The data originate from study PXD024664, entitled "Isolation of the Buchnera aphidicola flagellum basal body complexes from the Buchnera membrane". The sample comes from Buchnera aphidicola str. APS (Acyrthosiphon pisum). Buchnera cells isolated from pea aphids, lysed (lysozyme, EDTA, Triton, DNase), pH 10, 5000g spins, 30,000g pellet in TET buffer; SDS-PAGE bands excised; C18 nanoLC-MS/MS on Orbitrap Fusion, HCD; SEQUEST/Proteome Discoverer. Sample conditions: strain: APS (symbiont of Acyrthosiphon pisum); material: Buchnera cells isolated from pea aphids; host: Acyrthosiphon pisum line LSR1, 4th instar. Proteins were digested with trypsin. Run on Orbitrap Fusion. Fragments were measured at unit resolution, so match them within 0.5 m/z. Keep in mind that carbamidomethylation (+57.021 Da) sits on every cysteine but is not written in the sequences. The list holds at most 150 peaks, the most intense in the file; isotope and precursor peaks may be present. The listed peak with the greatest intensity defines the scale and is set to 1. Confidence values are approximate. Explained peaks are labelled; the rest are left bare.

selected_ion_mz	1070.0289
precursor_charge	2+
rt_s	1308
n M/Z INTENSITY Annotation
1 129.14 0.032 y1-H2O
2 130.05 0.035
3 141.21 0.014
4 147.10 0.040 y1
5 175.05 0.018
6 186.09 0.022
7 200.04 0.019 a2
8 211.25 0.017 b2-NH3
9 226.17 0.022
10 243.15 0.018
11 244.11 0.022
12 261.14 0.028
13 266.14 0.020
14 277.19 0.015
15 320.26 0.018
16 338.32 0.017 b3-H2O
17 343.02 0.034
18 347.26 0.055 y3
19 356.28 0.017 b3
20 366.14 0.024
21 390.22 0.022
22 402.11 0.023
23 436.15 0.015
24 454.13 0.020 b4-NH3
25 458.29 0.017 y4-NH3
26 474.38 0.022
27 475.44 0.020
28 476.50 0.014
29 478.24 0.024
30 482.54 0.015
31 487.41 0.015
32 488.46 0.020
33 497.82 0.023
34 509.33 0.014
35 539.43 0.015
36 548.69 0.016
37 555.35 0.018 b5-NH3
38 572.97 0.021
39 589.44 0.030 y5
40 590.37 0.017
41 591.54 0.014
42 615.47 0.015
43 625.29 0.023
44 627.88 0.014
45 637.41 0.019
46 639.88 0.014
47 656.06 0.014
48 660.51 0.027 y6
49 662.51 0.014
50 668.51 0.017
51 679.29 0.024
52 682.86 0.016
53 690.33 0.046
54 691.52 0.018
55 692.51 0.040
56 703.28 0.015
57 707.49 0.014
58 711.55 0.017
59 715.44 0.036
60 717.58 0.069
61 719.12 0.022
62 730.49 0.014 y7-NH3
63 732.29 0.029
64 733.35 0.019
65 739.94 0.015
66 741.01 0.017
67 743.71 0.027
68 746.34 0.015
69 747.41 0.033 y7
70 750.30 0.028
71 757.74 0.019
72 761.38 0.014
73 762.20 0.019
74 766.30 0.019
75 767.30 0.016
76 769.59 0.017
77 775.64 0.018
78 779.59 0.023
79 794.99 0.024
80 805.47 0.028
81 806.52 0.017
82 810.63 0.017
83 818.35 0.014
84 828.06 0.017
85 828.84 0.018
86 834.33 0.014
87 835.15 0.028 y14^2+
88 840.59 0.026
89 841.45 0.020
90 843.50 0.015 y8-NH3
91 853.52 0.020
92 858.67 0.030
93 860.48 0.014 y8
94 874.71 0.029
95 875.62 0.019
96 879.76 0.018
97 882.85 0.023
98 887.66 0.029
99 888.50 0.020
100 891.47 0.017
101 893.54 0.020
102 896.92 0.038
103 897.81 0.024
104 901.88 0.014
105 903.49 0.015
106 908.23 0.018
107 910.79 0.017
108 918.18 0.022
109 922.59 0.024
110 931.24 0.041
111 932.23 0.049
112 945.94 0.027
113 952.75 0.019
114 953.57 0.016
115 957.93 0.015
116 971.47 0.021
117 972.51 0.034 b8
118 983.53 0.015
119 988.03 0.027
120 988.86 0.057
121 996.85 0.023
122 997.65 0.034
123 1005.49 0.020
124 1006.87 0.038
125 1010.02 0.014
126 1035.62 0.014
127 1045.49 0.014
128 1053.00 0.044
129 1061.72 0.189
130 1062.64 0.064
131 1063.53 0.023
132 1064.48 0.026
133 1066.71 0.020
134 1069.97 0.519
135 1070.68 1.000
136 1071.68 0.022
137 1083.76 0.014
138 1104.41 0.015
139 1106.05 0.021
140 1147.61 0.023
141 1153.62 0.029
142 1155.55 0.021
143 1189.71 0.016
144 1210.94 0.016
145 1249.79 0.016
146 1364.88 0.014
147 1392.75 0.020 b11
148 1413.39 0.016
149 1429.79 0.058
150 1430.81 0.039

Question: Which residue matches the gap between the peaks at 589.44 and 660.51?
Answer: The gap amounts to 71.07; the matching residue is alanine (A) at residue mass 71.04.

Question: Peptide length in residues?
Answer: The peptide is 18 residues long.

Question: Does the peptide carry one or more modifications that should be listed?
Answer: None to report.

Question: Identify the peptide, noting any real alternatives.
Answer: INKDTERDCFLSANQSIK [almost certain]

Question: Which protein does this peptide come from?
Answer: ATP-dependent Clp protease proteolytic subunit (clpP, P57547), residues 179 to 196.

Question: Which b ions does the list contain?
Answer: b3, b8 and b11.

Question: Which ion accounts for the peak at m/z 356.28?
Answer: At m/z 356.28: b3, corresponding to the first 3 residues (INK), charge 1+.